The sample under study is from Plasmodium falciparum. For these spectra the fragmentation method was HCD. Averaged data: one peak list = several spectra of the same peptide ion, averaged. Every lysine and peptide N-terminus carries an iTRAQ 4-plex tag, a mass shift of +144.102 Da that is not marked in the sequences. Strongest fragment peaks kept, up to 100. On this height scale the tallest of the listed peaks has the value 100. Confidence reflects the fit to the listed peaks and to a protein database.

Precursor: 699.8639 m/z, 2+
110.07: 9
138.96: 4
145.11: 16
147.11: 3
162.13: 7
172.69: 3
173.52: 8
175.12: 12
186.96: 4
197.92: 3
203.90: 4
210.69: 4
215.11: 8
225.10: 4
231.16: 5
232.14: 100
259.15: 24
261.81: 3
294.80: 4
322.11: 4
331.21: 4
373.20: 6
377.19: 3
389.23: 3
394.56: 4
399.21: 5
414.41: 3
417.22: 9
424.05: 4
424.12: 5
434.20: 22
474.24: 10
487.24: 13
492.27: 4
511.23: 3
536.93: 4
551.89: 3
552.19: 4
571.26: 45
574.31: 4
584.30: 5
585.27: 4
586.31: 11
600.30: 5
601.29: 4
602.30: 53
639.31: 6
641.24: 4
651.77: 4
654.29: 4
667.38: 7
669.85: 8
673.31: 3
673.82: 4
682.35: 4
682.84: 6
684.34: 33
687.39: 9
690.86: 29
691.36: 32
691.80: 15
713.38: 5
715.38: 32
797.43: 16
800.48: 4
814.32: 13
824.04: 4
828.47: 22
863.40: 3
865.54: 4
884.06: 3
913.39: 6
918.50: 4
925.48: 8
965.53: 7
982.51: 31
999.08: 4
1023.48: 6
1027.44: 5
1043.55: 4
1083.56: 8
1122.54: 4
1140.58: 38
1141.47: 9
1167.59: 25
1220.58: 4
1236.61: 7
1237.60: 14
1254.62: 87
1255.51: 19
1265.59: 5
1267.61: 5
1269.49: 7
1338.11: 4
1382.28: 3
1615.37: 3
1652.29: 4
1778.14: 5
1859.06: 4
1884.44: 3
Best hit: NGTGQIIHSDGR (confidence 99%)
Modifications: only the fixed ones | Formula: C54[13C]3H95N20[15N]O20 | Explained intensity: 58% | Bonds covered: 10 of 11 | Order taken from the database: S9-D10
Marked peaks:
110.07 Imm-H
145.11 cleaved tag
175.12 y1+
215.11 y2-NH3+
225.10 HS internal
231.16 a1+
232.14 y2+
259.15 b1+
389.23 a3+
417.22 b3+
434.20 y4+
474.24 b4+
571.26 y5+
574.31 a5+
584.30 b10++
585.27 b5-NH3+
602.30 b5+
684.34 y6+
687.39 a6+
690.86 precursor-H2O++
691.36 precursor-NH3++
715.38 b6+
797.43 y7+
800.48 a7+
828.47 b7+
925.48 y8+
965.53 b8+
982.51 y9+
1083.56 y10+
1140.58 y11+
1167.59 b10+